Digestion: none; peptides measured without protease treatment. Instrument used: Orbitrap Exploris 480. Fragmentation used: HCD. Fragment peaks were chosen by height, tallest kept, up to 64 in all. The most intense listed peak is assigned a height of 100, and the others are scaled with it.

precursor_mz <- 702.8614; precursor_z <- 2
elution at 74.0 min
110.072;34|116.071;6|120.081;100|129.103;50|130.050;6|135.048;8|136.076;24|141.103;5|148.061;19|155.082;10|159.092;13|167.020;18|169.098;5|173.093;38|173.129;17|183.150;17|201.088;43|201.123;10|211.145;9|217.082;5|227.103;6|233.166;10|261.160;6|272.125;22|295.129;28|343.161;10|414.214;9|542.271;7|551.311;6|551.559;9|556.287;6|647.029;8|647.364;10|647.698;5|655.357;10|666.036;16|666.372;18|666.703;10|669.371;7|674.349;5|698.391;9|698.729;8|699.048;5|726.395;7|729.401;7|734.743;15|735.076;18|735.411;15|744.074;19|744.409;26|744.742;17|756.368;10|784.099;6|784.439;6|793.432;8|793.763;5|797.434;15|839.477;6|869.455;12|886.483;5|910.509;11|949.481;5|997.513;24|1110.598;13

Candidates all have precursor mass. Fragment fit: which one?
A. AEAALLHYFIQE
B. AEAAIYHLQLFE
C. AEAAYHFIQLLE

AEAAIYHLQLFE, candidate B. The b and y ion matches total 6 for A, 10 for B and 4 for C.

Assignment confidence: 0.99
Peaks accounted for:
120.081  immonium F
201.088  b2
173.093  a2
110.072  immonium H
295.129  y2
997.513  b9
136.076  immonium Y
272.125  b3
148.061  y1
1110.598  b10
869.455  b8
233.166  int LF-CO
756.368  b7
343.161  b4
414.214  int IYH
542.271  int YHLQ
130.050  y1-H2O
261.160  int LF
949.481  y7